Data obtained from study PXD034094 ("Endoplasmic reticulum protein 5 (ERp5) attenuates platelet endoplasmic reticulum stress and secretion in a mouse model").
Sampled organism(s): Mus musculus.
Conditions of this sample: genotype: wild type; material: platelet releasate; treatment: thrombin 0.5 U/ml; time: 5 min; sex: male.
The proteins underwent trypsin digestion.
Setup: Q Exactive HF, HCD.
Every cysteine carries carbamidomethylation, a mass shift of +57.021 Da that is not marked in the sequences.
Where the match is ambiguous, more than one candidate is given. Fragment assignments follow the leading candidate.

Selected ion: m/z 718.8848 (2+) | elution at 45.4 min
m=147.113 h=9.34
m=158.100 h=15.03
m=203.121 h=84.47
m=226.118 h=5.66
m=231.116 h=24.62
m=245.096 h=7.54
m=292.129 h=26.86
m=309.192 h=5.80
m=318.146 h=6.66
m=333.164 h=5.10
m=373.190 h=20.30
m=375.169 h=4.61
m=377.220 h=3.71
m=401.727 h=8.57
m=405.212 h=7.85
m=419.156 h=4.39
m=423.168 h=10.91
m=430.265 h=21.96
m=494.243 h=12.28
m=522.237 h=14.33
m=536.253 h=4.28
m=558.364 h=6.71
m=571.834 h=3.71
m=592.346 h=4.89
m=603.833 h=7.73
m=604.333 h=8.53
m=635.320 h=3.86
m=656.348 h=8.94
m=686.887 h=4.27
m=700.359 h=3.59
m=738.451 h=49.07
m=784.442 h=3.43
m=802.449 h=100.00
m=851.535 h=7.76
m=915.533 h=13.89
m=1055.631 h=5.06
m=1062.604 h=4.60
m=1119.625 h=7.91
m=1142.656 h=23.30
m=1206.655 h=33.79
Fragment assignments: y1 +K = 147.113, y4 +PSV = 430.265, y5 +K = 558.364, y7 +PM(+15.99) = 802.449, y7^2 = 401.727, y8 +I = 915.533, y9 +F = 1062.604, y10 +G = 1119.625, y11 +S = 1206.655, y11^2 = 603.833, b2 +MV = 231.116, b3 +S = 318.146, b4 +G = 375.169, b5 +F = 522.237, b6 +I = 635.320, y7-64 = 738.451, y7-18 = 784.442, y8-64 = 851.535, y10-64 = 1055.631, y11-64 = 1142.656, y11-64^2 = 571.834, a2 = 203.121, a5 = 494.243, prec-64^2 = 686.887, int. PM(+15.99) = 245.096, int. SGF = 292.129, int. PM(+15.99)K = 373.190, int. SGFI = 405.212, int. PM(+15.99)KPSV = 656.348, y11^2 13C = 604.333
Matches:
1. MVSGFIPM(+15.99)KPSVK (confidence 99%)
Monoisotopic mass: 1435.7567 Da; Mass error: -1.2 ppm; Protein match: Pregnancy zone protein (Pzp, Q61838); Position in protein: 1404-1416; Protein's organism: Mus musculus